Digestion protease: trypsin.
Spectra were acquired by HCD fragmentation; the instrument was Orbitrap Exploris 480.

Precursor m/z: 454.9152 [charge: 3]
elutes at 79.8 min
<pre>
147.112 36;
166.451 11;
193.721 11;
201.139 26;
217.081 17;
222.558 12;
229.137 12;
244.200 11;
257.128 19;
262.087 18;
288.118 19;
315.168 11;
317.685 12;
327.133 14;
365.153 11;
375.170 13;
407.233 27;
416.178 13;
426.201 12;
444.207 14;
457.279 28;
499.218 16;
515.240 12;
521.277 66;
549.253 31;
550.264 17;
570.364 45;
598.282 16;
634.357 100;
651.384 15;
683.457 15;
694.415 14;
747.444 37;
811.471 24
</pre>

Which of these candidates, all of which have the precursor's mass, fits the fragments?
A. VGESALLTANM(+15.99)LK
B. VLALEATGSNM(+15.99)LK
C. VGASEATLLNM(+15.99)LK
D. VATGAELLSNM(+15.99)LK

C
b and y ions that find a matching peak: 4 for A, 3 for B, 9 for C and 3 for D.

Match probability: 0.99
Peak labels: 147.112 [y1+], 407.233 [y3+], 521.277 [y4+], 634.357 [y5+], 317.685 [y5++], 747.444 [y6+], 315.168 [b4+], 444.207 [b5+], 515.240 [b6+], 457.279 [y4-CH4SO+], 570.364 [y5-CH4SO+], 426.201 [b5-H2O+], 598.282 [b7-H2O+], 217.081 [int SE], 262.087 [int NM(+15.99)], 288.118 [int ASE], 375.170 [int LNM(+15.99)]